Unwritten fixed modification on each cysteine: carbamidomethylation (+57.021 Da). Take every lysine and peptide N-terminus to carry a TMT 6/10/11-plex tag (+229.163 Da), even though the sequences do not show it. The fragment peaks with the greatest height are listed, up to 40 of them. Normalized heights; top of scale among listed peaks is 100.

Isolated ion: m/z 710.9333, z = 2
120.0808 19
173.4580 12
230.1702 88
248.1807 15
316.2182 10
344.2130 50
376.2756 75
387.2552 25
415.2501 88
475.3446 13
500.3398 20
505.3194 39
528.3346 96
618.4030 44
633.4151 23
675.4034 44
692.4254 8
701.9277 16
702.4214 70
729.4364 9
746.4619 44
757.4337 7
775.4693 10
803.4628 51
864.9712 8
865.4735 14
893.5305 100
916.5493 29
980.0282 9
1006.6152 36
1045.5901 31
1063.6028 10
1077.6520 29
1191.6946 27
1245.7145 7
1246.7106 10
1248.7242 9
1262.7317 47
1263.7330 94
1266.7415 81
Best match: NAIFQLEK
Probability: 0.99
Modified residues: only the fixed ones | Error: +2.0 ppm | Backbone bonds with an ion: 7 of 7 | Protein match: Ubiquitin-like modifier-activating enzyme 6 (UBA6, A0AVT1) | Position in protein: 823-830 | Protein's organism: Homo sapiens | Precursor neutral mass: 1419.852 Da | Residues whose order the peaks leave open: none
Annotation:
120.08 → immonium F
230.17 → intact tag
316.22 → a1
344.21 → b1
376.28 → y1
387.26 → a2
415.25 → b2
500.34 → a3
505.32 → y2
528.33 → b3
618.40 → y3
675.40 → b4
701.93 → parent-H2O(2+)
702.42 → parent-NH3(2+)
729.44 → y4-NH3
746.46 → y4
775.47 → a5
803.46 → b5
893.53 → y5
916.55 → b6
1006.62 → y6
1045.59 → b7
1077.65 → y7

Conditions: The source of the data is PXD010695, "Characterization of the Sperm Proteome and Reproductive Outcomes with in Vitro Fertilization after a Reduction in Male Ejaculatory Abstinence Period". The sample material stems from Homo sapiens. Recorded for this sample: material: sperm from semen; clinical group: normal. The proteins underwent trypsin digestion. Fragmentation by HCD; spectra measured on Orbitrap Fusion.